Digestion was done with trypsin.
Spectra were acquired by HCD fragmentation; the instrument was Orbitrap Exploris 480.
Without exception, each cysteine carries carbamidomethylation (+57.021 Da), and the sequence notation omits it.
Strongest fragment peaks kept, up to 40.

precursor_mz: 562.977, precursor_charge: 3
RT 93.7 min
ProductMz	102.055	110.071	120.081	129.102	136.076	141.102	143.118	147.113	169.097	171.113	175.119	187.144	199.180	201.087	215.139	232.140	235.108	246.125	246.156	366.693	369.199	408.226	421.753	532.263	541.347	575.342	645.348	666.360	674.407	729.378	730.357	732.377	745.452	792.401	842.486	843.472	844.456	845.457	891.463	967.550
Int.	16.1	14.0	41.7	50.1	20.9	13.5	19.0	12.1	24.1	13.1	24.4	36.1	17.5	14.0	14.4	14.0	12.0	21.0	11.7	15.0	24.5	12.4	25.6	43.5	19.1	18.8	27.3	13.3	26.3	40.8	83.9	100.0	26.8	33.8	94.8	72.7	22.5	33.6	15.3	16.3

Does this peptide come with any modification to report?
No.

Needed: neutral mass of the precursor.
Neutral mass: 1685.909 Da; formula: (m/z − 1.00728) × 3.

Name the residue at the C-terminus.
Arginine (R).

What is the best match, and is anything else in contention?
KATLAEDLLSLYHGR (very strong, 99%)

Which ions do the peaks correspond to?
{"102.055": "imm(E)", "110.071": "imm(H)", "136.076": "imm(Y)", "175.119": "y1", "232.140": "y2", "366.693": "y6++", "369.199": "y3", "532.263": "y4", "645.348": "y5", "729.378": "b7", "732.377": "y6", "845.457": "y7"}

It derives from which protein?
Glutamate--cysteine ligase (RL0855, Q1ML03, Rhizobium johnstonii), residues 429 to 443 (not unique: other genes encoding it, 15).

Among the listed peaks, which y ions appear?
y1, y2, y3, y4, y5, y6 and y7.

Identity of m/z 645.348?
At m/z 645.348: y5, corresponding to the last 5 residues (LYHGR), charge 1+.